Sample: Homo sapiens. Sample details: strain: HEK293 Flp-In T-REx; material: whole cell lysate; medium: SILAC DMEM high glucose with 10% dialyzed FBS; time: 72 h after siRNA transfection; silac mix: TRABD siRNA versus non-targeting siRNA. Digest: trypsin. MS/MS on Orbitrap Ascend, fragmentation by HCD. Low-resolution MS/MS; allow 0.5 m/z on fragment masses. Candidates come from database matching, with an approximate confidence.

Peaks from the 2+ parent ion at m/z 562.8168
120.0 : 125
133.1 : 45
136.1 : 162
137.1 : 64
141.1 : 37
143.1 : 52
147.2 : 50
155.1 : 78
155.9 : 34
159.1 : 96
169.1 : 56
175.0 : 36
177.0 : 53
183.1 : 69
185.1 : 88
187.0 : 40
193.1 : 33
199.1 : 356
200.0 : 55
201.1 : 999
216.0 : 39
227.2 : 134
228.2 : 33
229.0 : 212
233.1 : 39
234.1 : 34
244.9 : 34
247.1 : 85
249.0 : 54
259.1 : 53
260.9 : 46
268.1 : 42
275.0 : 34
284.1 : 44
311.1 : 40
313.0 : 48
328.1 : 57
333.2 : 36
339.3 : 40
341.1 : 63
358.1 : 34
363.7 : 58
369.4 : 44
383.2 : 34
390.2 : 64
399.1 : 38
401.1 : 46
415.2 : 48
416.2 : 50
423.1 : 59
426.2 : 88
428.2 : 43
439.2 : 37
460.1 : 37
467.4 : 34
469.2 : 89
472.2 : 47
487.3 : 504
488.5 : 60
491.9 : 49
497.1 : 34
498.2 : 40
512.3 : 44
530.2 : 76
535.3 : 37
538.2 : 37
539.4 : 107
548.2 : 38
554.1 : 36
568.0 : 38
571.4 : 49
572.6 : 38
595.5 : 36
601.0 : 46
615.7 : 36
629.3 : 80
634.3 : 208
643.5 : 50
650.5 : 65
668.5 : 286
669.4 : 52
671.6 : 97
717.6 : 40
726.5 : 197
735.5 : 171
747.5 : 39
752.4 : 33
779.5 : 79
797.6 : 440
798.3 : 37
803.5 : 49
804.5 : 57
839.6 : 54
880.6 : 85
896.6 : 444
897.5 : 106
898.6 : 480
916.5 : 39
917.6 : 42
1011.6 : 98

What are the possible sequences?
DIVEELSALK[Label:13C(6)15N(2)], very high, 99%

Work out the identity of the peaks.
| m/z | ion |
|---|---|
| 201.1 | a2 |
| 896.6 | y8 |
| 797.6 | y7 |
| 668.5 | y6 |
| 229.0 | b2 |
| 539.4 | y5 |
| 897.5 | y8 M+1 |
| 426.2 | y4 |
| 779.5 | y7-18 |
| 155.1 | y1 |
| 328.1 | b3 |
| 669.4 | y6 M+1 |
| 339.3 | y3 |
| 439.2 | b4-18 |

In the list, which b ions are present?
b2 and b3.